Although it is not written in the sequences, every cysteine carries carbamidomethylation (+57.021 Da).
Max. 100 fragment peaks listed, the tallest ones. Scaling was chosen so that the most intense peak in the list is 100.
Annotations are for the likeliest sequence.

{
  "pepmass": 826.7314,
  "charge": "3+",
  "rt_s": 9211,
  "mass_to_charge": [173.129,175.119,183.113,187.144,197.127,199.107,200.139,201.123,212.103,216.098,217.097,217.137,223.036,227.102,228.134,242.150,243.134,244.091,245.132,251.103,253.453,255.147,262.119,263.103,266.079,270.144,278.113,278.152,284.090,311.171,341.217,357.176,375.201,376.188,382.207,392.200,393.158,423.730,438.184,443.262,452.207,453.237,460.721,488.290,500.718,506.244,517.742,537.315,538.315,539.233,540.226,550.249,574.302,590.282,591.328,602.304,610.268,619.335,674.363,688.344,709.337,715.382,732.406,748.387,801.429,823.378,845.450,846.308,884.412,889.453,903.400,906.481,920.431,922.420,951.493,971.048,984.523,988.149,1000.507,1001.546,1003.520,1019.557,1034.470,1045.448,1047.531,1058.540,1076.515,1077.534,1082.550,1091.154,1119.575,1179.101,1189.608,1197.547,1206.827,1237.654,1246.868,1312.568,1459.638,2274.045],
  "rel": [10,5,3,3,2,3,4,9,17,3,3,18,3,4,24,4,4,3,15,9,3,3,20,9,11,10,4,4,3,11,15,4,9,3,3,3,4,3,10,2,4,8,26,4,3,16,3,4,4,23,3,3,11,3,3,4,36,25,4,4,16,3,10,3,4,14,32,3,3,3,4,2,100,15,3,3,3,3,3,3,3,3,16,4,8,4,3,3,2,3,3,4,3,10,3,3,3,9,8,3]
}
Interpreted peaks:
y(2)	278.15
y(3)	438.18
y(4)	539.23
y(5)	610.27
y(6)	709.34
y(7)	823.38
y(8)	920.43
y(8)^2	460.72
y(9)	1034.47
y(9)^2	517.74
y(10)	1197.55
y(11)	1312.57
y(12)	1459.64
b(2)	245.13
b(3)	392.20
b(4)	506.24
b(5)	619.34
b(6)	732.41
b(8)	906.48
b(9)	1019.56
y(8)-NH3	903.40
y(8)-NH3^2	452.21
b(5)-NH3	602.30
b(6)-NH3	715.38
b(7)-H2O	801.43
b(8)-NH3	889.45
b(9)-H2O	1001.55
a(2)	217.14
a(5)	591.33
internal-IS-CO	173.13
internal-IS-H2O	183.11
internal-NI-CO	200.14
internal-IS	201.12
internal-NP	212.10
internal-NI	228.13
internal-FN	262.12
internal-FD	263.10
internal-YN	278.11
internal-PNV	311.17
internal-NII	341.22
internal-FNI	375.20
internal-IFD	376.19
internal-PNVA	382.21
internal-MFN	393.16
internal-FNII	488.29
Ranked matches:
1. LMFNIISSIFDYNPNVATCMK, 0.99
Elemental formula: C111H172N26O32S3
Calculated monoisotopic mass: 2477.1793 Da
Precursor mass error: -2.8 ppm
Explained intensity: 68%
Bonds covered: 17 of 20
From protein: PCI domain-containing protein (NEMVEDRAFT_v1g20376, A7S347)
Protein's organism: Nematostella vectensis
Precursor neutral mass: 2477.172 Da

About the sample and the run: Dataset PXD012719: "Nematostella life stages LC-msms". This one is from Nematostella vectensis. Protease used: trypsin. The instrument in this experiment was Q Exactive; ions were fragmented by HCD.